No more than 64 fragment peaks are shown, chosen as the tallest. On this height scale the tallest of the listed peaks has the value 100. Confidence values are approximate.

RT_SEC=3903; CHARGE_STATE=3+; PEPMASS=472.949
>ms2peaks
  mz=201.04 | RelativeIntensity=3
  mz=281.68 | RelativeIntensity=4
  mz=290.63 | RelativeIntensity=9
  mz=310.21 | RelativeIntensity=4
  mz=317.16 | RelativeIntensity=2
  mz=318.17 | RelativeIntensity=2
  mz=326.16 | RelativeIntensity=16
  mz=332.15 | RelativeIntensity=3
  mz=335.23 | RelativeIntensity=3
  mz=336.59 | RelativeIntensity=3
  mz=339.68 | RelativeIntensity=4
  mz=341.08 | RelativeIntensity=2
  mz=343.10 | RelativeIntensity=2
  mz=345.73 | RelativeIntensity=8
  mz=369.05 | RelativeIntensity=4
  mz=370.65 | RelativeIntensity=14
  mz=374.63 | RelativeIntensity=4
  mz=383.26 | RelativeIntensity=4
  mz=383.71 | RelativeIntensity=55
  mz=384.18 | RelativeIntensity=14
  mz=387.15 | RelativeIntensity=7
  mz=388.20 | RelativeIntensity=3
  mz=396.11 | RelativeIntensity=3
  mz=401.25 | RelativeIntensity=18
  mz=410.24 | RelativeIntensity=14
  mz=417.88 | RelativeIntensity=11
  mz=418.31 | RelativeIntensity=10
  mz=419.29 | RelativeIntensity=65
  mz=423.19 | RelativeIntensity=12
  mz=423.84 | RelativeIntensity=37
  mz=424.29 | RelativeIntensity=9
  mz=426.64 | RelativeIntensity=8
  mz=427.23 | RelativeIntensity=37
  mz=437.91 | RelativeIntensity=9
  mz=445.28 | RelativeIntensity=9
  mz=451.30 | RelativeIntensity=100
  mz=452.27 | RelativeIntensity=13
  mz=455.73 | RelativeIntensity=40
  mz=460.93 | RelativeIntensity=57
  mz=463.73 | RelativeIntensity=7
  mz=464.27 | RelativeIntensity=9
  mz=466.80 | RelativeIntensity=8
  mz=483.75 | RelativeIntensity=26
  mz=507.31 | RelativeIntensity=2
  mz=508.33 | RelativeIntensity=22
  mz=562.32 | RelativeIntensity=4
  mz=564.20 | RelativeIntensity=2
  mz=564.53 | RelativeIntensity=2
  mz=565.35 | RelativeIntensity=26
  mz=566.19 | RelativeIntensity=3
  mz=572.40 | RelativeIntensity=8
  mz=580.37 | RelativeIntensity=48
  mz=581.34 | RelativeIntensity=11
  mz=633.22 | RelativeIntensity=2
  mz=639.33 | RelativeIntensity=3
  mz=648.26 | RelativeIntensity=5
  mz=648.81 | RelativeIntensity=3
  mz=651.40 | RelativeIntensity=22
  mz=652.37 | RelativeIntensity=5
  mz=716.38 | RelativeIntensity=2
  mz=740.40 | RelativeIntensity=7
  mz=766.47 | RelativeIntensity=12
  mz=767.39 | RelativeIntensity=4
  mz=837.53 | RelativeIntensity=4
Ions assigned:
* 451.30 = y1+ +K[+304.2071]
* 508.33 = y2+ +G
* 326.16 = y4++ +AA
* 383.71 = y5++ +D
* 418.31 = b1+ +[+304.2071]-L
* 384.18 = b4++ +YAD
* 455.73 = b6++ +AA
* 483.75 = b7++ +G
* 562.32 = y3-NH3+
* 452.27 = y1+ isotope
Assignment: [+304.2071]-LYADAAGK[+304.2071] (secure, 99%)
Formula: C52[13C]14H107N11[15N]4O18
Matched intensity: 35%
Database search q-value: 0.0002
Species: Streptomyces formicae
Measured neutral mass: 1415.825 Da
Order not shown by the fragments: Y2-A3

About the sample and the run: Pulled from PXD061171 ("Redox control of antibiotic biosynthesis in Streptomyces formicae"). This one is from Streptomyces formicae. Peptides were produced with trypsin as the protease. For these measurements the instrument was Orbitrap Eclipse and fragmentation was done by CID. The fragment scans are low resolution (about ±0.5 m/z).